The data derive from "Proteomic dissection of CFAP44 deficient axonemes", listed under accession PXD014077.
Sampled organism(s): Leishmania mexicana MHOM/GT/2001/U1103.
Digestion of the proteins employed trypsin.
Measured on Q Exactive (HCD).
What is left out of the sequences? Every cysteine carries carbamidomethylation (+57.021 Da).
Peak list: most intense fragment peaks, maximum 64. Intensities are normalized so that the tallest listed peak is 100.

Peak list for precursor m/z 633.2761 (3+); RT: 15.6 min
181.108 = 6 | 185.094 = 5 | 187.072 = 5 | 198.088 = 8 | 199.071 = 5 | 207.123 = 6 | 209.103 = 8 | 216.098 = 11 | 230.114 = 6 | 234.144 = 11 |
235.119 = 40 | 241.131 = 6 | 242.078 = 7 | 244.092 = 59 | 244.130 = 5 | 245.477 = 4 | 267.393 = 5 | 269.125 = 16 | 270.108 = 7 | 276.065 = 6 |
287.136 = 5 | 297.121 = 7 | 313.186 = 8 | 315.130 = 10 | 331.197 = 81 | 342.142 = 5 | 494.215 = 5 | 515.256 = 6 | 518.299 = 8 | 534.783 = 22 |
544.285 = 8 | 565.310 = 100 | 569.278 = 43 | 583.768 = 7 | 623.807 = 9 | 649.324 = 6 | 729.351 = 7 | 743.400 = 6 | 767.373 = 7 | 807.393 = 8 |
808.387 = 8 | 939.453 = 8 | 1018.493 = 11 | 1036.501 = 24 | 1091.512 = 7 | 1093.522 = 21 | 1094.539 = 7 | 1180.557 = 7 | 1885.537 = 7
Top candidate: GDAAAGCDSGPTASDPHPSK (prob. 90%)
Modifications: only the fixed ones; Molecular formula: C75H116N24O32S; Monoisotopic mass: 1896.7908 Da; Explained intensity: 63%; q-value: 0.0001; From protein: FAM91 C-terminal domain-containing protein (LMXM_12_1310, E9AP31); Position in protein: 378-397; Observed mass: 1896.806 Da; Residues whose order the peaks leave open: G1-A3, A5-D8, T12-A13, S14-D15, P16-H17, S19-K20
Annotated peaks:
234.144 y2
331.197 y3
565.310 y5
767.373 y7
939.453 y9
1036.501 y10
1093.522 y11
1180.557 y12
244.092 b3
315.130 b4
313.186 y3-H2O
1018.493 y10-H2O
297.121 b4-H2O
216.098 a3
287.136 a4
185.094 int. PS
187.072 int. DA
207.123 int. PH-CO
235.119 int. PH
276.065 int. CD